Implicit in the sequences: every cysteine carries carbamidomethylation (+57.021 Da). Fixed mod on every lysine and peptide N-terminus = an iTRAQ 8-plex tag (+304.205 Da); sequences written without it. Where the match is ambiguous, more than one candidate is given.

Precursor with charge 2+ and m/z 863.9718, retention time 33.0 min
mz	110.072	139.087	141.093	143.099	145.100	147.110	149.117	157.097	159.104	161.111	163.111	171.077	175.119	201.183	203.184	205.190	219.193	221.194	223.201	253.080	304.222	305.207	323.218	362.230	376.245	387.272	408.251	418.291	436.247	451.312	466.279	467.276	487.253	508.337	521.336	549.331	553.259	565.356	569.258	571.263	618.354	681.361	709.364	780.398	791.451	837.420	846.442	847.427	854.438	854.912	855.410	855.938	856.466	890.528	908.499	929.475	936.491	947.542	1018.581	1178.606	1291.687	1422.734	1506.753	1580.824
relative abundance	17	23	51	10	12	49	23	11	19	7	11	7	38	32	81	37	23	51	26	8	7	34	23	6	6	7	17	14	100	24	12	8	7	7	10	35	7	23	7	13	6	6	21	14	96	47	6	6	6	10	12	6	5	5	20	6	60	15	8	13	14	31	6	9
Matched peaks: y1 +K 451.312; y2 +G 508.337; y3 +G 565.356; y5 +PE 791.451; y6 +V 890.528; y7 +G 947.542; y8 +A 1018.581; y9 +C 1178.606; y10 +I 1291.687; b1 +M 436.247; b2 +I 549.331; b3 +C 709.364; b4 +A 780.398; b5 +G 837.420; b6 +V 936.491; a1 408.251; a2 521.336; a3 681.361; a6 908.499
Leading candidate: MICAGVPEGGK - 99%
Modified residues: only the fixed ones
Formula: C60[13C]14H127N19[15N]2O21S2
Mass error: -4.4 ppm
Cleavages seen: 9 of 10
Precursor neutral mass: 1725.929 Da

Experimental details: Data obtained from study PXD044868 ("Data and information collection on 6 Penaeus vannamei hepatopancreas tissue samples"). Sample source (organism): Penaeus vannamei. Sample details: material: hepatopancreas; treatment: white spot syndrome virus infection; time: 12 h post infection. Cleaved with trypsin. What were the spectra measured on? Q Exactive HF.